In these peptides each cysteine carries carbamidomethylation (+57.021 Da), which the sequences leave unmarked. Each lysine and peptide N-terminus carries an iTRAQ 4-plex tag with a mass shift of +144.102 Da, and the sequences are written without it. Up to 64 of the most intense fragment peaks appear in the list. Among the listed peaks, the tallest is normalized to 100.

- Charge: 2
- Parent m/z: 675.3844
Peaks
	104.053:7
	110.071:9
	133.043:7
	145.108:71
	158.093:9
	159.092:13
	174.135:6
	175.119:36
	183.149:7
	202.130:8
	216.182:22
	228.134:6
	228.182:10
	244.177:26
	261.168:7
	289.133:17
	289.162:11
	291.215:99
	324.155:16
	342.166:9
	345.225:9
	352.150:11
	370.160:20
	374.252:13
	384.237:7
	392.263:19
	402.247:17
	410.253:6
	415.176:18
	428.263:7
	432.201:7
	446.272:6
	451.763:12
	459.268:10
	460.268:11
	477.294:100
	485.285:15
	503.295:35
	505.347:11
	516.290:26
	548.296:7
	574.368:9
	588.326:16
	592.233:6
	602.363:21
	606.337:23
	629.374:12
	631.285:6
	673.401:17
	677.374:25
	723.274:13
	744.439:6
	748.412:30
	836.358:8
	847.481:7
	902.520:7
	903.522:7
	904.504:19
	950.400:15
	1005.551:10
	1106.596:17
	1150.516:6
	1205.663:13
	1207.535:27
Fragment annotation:
  291.215 y1 +K
  477.294 y2 +W
  606.337 y3 +E
  677.374 y4 +A
  748.412 y5 +A
  847.481 y6 +V
  904.504 y7 +G
  1005.551 y8 +T
  1106.596 y9 +T
  244.177 b1 +V
  345.225 b2 +T
  446.272 b3 +T
  503.295 b4 +G
  602.363 b5 +V
  673.401 b6 +A
  744.439 b7 +A
  460.268 y2-NH3
  588.326 y3-H2O
  428.263 b3-H2O
  485.285 b4-H2O
  216.182 a1
  574.368 a5
  228.134 GVA internal
  159.092 immonium W
  145.108 whole tag
Peptide candidates:
1. VTTGVAAEWK, 99%
Theoretical neutral mass: 1348.7594 Da; Precursor error: -3.8 ppm; Matched intensity: 57%; Backbone bonds with an ion: 9 of 9; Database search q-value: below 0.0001; Protein match: NADH-ubiquinone oxidoreductase 75 kDa subunit, mitochondrial (Ndufs1, Q91VD9); Position in protein: 502-511; Species: Mus musculus; Stretches of unproven order: none

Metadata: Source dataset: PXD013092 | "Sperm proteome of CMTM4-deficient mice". Origin (species): Mus musculus. Experimental condition: material: sperm; itraq mix: Cmtm4 knockout and wild type. For digestion, trypsin was used. Mass spectrometer used: Q Exactive.